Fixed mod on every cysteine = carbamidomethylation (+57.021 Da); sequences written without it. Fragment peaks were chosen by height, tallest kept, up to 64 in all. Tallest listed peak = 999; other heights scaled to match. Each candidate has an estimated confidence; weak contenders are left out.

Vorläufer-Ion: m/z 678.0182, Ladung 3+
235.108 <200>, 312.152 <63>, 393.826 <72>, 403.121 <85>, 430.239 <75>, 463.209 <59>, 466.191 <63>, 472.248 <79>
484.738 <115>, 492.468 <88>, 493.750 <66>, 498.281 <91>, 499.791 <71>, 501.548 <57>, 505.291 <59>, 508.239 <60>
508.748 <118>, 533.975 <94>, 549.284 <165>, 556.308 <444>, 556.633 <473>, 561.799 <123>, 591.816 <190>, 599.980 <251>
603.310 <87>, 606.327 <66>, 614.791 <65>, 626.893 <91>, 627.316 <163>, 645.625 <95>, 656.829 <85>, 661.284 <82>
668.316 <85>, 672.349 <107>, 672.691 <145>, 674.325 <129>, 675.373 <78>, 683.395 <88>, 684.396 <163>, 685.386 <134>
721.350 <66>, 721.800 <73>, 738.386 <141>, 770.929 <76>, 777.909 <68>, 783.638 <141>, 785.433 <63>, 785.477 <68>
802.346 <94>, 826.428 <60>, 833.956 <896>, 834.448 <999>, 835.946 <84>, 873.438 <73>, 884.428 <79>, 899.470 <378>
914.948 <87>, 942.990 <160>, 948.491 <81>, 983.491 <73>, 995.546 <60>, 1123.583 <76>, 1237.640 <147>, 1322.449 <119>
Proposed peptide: FSMPGFKGQGPDVNVNLPK
Est. probability: 0.90
Chemical formula: C92H142N24O26S
Theoretical neutral mass: 2031.0248 Da
Share of listed intensity explained: 29%
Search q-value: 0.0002
Measured neutral mass: 2031.033 Da
Peaks accounted for:
- 235.108: b2
- 463.209: b4
- 498.281: y9 2+
- 599.980: y17 3+
- 672.349: prec-NH3 3+
- 684.396: y6
- 785.433: y15 2+
- 833.956: y16 2+
- 899.470: y17 2+
- 942.990: y18 2+
- 995.546: y9
- 1237.640: y12

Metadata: Material from Ovis aries was analysed. The peptides come from proteins digested with trypsin. Instrument of acquisition: timsTOF Pro.